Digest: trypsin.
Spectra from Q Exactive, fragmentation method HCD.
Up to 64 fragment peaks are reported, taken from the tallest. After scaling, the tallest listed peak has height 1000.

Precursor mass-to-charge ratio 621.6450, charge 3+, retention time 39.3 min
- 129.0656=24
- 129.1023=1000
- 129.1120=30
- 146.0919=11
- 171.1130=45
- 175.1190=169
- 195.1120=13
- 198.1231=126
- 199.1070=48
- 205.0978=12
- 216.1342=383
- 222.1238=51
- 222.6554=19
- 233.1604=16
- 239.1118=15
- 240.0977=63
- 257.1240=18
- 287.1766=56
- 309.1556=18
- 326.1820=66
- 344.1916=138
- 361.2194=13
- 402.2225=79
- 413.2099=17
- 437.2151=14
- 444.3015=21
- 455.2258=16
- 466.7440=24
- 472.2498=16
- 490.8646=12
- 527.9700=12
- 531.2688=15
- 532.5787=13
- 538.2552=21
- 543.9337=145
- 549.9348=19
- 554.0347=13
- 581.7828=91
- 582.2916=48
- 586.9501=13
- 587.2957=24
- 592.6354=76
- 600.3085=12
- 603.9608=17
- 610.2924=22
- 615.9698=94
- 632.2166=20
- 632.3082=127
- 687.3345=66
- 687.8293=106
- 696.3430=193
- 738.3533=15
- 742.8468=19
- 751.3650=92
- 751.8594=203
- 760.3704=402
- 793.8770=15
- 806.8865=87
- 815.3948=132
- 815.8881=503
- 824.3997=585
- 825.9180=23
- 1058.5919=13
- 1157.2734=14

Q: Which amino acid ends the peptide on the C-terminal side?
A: Arginine (R)

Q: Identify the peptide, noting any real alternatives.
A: {"SKQQQTTEETEEIRR": "99%"}

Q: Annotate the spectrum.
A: 129.1120 = imm(R); 175.1190 = y1; 198.1231 = b2-18; 199.1070 = b2-17; 216.1342 = b2; 222.6554 = y3^2; 257.1240 = int QQ; 287.1766 = y4^2; 326.1820 = b3-18; 344.1916 = b3; 402.2225 = y6^2; 444.3015 = y3; 455.2258 = b4-17; 466.7440 = y7^2; 472.2498 = b4; 531.2688 = y8^2; 549.9348 = y13^3; 581.7828 = y9^2; 582.2916 = b5-18; 592.6354 = y14^3; 600.3085 = b5; 615.9698 = prec-17^3; 632.3082 = y10^2; 687.3345 = y11-18^2; 687.8293 = y11-17^2; 696.3430 = y11^2; 751.3650 = y12-18^2; 751.8594 = y12-17^2; 760.3704 = y12^2; 815.3948 = y13-18^2; 815.8881 = y13-17^2; 824.3997 = y13^2